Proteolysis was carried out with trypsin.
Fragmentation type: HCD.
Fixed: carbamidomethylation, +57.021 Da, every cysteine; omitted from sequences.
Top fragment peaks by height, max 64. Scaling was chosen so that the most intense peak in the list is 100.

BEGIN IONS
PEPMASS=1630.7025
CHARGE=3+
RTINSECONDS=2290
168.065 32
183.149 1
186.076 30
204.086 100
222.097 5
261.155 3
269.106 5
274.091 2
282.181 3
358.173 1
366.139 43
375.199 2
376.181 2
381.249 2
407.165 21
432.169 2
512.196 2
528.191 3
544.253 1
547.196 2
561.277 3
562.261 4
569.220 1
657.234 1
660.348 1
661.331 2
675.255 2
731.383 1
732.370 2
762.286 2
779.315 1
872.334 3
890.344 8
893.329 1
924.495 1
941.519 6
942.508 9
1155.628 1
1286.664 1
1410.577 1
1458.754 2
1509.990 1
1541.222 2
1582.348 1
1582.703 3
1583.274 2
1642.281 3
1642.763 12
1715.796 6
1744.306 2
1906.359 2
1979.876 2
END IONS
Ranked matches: unidentified